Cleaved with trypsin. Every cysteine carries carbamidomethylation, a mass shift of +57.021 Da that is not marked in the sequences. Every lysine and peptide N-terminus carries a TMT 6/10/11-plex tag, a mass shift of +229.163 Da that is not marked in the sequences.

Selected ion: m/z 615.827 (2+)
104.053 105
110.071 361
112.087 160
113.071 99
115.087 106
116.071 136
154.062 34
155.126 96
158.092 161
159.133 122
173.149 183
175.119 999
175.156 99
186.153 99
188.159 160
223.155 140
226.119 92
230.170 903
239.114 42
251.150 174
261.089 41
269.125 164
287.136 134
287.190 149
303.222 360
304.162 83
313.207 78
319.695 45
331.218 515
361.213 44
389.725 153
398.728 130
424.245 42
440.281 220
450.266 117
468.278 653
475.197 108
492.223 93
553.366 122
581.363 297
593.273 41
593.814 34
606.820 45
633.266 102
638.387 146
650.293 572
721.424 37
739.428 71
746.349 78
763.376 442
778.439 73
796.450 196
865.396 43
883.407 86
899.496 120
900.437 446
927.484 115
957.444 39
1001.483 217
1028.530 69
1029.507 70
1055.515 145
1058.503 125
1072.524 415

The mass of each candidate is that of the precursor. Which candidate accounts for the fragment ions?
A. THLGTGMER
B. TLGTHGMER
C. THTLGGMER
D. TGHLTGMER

Which one? A, THLGTGMER.

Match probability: 99%
Fragment matches: 175.119 (y1 +R), 304.162 (y2 +E), 492.223 (y4 +GM), 593.273 (y5 +T), 650.293 (y6 +G), 763.376 (y7 +L), 900.437 (y8 +H), 331.218 (b1 +T), 468.278 (b2 +H), 581.363 (b3 +L), 638.387 (b4 +G), 319.695 (b4++), 739.428 (b5 +T), 796.450 (b6 +G), 398.728 (b6++), 927.484 (b7 +M), 158.092 (y1-NH3), 287.136 (y2-NH3), 475.197 (y4-NH3), 633.266 (y6-NH3), 746.349 (y7-NH3), 883.407 (y8-NH3), 450.266 (b2-H2O), 721.424 (b5-H2O), 361.213 (b5-H2O++), 778.439 (b6-H2O), 389.725 (b6-H2O++), 303.222 (a1), 440.281 (a2), 553.366 (a3), 899.496 (a7), 606.820 (precursor-H2O++), 223.155 (internal HL-CO), 251.150 (internal HL), 261.089 (internal ME), 104.053 (immonium M), 110.071 (immonium H), 112.087 (immonium R-NH3), 230.170 (cleaved tag)